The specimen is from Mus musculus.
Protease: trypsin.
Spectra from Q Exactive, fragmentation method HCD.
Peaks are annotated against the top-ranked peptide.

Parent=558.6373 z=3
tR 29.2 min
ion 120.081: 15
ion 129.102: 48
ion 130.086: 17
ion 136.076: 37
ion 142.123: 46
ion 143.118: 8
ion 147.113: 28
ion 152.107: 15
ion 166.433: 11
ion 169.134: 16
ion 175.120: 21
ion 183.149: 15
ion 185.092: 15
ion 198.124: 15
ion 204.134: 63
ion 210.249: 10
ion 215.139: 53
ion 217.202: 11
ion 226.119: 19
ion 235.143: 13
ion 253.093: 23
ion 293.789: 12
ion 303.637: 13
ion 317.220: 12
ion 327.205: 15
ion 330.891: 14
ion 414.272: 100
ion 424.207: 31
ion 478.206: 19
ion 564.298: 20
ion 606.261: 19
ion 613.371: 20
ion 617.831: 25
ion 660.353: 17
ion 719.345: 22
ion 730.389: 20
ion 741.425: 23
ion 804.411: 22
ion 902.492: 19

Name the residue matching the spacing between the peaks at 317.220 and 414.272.
Subtraction gives 97.052, which matches the residue mass of proline (P) (97.053).

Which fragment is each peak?
147.113 y1, 204.134 y2, 317.220 y3, 414.272 y4, 613.371 y6, 741.425 y7, 617.831 y11++, 730.389 y13++, 215.139 b2, 129.102 y1-H2O, 130.086 y1-NH3, 478.206 internal-PQHD, 606.261 internal-PQHDQ, 719.345 internal-PQHDQI

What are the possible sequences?
LTPQHDQIQAQPLGK (confidence 99%)

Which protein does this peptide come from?
mRNA-decapping enzyme 1A (Dcp1a, Q91YD3), residues 419 to 433.

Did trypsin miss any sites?
No site was missed.

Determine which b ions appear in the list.
b2.

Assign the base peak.
That peak, m/z 414.272, is y4: the last 4 residues (PLGK), charge 1+.